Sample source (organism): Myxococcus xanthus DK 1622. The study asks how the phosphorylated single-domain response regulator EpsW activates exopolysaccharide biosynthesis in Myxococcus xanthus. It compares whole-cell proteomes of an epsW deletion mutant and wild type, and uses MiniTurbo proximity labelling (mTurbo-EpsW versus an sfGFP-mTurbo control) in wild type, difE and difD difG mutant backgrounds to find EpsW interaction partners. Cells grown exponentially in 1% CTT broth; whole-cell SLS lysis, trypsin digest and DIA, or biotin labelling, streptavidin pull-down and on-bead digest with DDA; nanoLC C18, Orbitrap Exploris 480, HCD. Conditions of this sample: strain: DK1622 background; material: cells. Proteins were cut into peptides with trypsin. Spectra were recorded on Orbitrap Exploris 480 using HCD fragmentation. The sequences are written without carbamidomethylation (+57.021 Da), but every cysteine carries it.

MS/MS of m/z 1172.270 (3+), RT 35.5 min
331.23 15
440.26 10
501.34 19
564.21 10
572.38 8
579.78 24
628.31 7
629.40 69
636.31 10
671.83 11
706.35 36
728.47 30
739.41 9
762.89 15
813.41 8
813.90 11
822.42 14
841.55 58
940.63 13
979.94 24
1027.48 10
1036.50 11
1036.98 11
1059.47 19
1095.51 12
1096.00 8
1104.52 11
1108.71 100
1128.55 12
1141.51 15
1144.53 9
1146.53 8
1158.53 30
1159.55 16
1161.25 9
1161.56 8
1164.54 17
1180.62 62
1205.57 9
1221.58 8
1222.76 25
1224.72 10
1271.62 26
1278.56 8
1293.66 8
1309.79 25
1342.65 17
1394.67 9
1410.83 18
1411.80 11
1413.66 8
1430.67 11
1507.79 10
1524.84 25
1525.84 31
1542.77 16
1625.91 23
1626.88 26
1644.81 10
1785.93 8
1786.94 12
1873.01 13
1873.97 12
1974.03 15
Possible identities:
1. [Gln->pyro-Glu]-QSYQM[Oxidation]GHGAVVIASITSCTNTSNPAVLVGAGILAK | very likely
Molecular formula: C151H248N42O50S2; Theoretical neutral mass: 3513.7596 Da; Intensity explained: 39%; Backbone bonds with an ion: 15 of 34; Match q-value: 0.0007; From protein: Aconitate hydratase (acnA, Q1DCK3); Residues whose order the peaks leave open: Q1-I15, T19-N20, P24-A25, G31-I32, L33-K35
Assignments:
331.23	y_3
501.34	y_5
572.38	y_6
629.40	y_7
728.47	y_8
841.55	y_9
940.63	y_10
1108.71	y_12
1222.76	y_13
1309.79	y_14
1410.83	y_15
1625.91	y_17
1785.93	y_18
1786.94	y_18 isotope
1873.01	y_19
1974.03	y_20